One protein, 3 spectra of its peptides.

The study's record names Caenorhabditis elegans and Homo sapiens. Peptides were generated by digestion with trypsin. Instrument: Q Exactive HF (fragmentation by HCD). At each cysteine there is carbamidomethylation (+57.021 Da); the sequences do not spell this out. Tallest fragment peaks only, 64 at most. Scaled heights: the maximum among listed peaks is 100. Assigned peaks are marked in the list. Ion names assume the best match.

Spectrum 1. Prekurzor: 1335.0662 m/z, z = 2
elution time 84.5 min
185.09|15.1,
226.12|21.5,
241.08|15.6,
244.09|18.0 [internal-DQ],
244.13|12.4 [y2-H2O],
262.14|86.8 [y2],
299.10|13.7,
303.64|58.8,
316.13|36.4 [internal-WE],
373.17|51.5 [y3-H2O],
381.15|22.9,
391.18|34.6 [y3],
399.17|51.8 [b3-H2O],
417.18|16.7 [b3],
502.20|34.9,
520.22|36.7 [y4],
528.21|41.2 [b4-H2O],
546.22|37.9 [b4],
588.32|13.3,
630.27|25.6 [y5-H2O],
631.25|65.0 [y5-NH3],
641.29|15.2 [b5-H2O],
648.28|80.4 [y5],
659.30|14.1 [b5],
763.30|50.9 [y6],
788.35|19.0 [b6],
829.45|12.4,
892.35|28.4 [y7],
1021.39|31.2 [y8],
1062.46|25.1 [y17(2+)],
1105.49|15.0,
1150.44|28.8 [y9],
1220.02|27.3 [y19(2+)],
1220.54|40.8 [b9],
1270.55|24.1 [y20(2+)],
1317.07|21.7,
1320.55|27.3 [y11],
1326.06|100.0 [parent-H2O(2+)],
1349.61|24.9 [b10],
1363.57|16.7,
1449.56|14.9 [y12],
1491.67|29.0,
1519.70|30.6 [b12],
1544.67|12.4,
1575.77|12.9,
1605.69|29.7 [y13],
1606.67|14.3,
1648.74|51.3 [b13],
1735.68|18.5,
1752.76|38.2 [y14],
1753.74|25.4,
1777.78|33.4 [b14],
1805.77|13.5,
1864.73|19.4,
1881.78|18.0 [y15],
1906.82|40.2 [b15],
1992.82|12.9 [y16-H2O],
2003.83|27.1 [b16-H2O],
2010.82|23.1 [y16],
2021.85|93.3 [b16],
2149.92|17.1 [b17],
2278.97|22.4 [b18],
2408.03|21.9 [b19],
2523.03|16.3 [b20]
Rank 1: ETWELEEFREGIEEEDQEEDK
Est. probability: 99%
Alternatives: -

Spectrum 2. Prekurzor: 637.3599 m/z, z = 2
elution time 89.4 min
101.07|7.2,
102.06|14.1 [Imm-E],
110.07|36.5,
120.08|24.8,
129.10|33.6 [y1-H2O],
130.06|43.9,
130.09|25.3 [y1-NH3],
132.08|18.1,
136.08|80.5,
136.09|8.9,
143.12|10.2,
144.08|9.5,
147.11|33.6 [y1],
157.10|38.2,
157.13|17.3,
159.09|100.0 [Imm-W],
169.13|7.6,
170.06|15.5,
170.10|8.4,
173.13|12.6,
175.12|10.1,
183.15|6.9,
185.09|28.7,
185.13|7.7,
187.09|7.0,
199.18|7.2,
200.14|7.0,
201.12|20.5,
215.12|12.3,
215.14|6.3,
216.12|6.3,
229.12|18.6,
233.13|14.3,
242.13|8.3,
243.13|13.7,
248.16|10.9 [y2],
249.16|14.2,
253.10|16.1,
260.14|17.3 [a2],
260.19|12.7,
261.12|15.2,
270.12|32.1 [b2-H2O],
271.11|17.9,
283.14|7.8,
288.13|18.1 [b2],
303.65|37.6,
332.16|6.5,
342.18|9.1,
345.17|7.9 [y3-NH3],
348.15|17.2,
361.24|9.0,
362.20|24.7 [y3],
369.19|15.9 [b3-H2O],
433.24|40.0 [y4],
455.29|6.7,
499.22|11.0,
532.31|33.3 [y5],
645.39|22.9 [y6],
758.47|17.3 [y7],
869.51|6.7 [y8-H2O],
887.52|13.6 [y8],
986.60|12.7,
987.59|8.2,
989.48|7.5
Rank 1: WTVELIVANTK
Est. probability: 99%
Alternatives: -

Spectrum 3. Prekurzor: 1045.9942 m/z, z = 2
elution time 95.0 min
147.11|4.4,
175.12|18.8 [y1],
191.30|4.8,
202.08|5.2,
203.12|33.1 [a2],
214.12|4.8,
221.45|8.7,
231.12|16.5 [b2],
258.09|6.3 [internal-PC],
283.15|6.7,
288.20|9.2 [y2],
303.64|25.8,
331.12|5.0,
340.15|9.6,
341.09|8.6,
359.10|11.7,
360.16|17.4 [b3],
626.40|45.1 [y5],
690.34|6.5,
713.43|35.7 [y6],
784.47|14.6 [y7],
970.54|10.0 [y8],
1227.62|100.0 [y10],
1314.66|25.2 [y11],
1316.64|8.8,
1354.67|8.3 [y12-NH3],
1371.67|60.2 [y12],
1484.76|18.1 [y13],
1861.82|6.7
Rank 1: MVESCLGSPCWASPQLLR
Est. probability: 99%
Alternatives: -

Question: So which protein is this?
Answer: Ribosomal biogenesis protein LAS1L (LAS1L, Q9Y4W2, Homo sapiens).

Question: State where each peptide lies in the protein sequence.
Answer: ETWELEEFREGIEEEDQEEDK (195-215), WTVELIVANTK (422-432), MVESCLGSPCWASPQLLR (465-482).

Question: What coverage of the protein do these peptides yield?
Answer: 50 of the 734 residues, or 7%.